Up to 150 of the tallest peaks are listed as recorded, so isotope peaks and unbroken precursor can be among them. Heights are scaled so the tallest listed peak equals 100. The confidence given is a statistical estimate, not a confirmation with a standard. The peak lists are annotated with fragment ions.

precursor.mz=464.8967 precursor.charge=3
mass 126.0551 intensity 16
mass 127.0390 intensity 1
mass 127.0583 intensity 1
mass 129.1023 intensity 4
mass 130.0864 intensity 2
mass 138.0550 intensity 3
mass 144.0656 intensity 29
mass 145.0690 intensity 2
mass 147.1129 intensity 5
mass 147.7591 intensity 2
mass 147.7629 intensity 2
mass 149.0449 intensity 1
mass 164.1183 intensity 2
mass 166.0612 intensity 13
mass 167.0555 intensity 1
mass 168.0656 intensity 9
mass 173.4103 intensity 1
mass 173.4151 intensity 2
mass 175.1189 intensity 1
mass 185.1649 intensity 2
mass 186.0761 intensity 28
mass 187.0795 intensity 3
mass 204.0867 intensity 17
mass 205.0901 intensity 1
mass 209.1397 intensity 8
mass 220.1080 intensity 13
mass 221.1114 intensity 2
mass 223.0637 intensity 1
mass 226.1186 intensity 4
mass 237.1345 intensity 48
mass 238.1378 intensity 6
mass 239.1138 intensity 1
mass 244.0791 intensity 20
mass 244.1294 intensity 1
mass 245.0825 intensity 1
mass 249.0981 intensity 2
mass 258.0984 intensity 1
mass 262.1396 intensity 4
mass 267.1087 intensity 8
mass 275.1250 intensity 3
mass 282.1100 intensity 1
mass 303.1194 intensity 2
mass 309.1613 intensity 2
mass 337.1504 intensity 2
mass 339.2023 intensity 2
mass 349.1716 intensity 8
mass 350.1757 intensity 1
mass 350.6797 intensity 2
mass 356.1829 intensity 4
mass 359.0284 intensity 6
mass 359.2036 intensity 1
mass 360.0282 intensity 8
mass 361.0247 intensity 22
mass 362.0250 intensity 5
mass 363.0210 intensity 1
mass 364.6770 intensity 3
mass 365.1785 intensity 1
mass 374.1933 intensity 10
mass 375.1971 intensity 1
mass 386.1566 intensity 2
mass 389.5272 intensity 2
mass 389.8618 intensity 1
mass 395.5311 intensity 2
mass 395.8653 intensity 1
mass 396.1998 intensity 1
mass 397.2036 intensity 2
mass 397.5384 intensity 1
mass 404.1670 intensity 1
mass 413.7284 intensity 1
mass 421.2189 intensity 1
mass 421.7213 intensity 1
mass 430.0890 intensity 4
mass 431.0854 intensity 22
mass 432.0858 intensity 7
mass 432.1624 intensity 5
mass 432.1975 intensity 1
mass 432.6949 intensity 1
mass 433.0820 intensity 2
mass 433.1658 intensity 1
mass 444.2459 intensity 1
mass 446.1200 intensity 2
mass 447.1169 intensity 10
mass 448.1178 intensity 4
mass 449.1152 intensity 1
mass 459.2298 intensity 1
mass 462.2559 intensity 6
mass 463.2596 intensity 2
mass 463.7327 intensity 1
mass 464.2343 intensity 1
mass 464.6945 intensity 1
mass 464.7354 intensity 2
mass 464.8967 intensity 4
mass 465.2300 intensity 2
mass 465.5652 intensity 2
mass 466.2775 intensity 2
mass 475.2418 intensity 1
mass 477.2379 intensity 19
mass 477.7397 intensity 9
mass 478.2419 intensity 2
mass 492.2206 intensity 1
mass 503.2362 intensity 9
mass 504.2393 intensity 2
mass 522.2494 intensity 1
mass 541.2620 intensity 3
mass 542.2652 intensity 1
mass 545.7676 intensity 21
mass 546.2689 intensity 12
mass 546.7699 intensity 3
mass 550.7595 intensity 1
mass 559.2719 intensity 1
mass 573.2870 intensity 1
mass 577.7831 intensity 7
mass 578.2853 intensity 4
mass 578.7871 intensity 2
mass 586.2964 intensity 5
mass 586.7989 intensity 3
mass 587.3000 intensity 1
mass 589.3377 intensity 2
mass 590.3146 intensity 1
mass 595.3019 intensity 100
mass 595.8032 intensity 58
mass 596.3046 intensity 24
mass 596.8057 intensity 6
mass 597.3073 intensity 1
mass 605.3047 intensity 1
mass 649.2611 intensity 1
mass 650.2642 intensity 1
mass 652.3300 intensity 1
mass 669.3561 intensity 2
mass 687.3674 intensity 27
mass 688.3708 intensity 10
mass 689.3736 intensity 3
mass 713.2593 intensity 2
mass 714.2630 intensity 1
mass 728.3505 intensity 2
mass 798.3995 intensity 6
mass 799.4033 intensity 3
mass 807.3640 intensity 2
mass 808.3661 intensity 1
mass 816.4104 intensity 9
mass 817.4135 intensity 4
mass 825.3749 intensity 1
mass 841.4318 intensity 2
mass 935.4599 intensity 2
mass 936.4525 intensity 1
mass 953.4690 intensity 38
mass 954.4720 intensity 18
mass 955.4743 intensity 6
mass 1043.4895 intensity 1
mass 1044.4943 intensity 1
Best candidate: no peptide assigned
Precursor neutral mass: 1391.668 Da

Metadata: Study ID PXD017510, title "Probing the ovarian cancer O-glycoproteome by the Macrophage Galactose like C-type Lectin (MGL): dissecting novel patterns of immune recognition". The sample material stems from Homo sapiens. The study probes the ovarian cancer O-glycoproteome for Tn-carrying glycopeptides that bind the dendritic cell lectin MGL, using lectin weak affinity chromatography with MGL or VVA on glycoengineered ovarian cancer cells (COSMC knockout SimpleCells) and tumor tissues. These runs are VVA-enriched glycopeptides from total cell lysate or secretome of two ovarian cancer cell lines. The sample: strain: SKOV-3; material: total cell lysate; genotype: COSMC knockout (SimpleCell); medium: McCoy's 5a with 10% fetal calf serum; health: ovarian cancer; extract: VVA lectin weak affinity chromatography Tn-glycopeptide enrichment. Enzyme: trypsin. Acquisition: HCD on Orbitrap Fusion.